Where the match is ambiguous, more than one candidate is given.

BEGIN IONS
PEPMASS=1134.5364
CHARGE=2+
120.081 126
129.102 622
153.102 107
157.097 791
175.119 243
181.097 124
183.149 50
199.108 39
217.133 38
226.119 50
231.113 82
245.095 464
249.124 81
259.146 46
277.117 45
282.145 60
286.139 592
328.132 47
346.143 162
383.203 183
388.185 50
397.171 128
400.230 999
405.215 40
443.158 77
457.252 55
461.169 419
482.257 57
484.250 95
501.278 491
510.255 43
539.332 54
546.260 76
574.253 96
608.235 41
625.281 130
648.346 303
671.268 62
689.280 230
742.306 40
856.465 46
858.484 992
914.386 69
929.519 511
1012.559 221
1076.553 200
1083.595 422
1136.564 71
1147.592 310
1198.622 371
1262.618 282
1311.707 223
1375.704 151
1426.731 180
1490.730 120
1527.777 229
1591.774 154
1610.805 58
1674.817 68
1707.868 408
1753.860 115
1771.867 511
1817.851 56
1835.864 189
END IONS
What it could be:
* GVEFPM[Oxidation]TDLDAM[Oxidation]APIFTPQR [99%]
Calculated mass: 2267.0602 Da
Precursor error: -0.9 ppm
Bonds covered: 15 of 19
Fragment matches:
120.081 immonium F
129.102 a2+
157.097 b2+
175.119 y1+
181.097 int(TP-H2O)
199.108 int(TP)
226.119 int(PQ)
231.113 int(FT-H2O)
245.095 int(PM[Oxidation])
249.124 int(FT)
277.117 int(EF)
286.139 b3+
328.132 int(PM[Oxidation]T-H2O)
346.143 int(PM[Oxidation]T)
383.203 y3-NH3+
400.230 y3+
461.169 int(PM[Oxidation]TD)
484.250 y4-NH3+
501.278 y4+
574.253 int(PM[Oxidation]TDL)
648.346 y5+
689.280 int(PM[Oxidation]TDLD)
858.484 y7+
929.519 y8+
1012.559 y9-CH4SO+
1076.553 y9+
1083.595 y10-CH4SO+
1147.592 y10+
1198.622 y11-CH4SO+
1262.618 y11+
1311.707 y12-CH4SO+
1375.704 y12+
1426.731 y13-CH4SO+
1490.730 y13+
1527.777 y14-CH4SO+
1591.774 y14+
1674.817 y15-CH4SO+
1771.867 y16-CH4SO+
1817.851 y16-H2O+
1835.864 y16+

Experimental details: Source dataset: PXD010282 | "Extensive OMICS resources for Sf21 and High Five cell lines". The study covers Spodoptera frugiperda and Trichoplusia ni. Proteolysis was carried out with trypsin. Processing: isotope clusters collapsed and converted to charge 1; other peaks left as measured.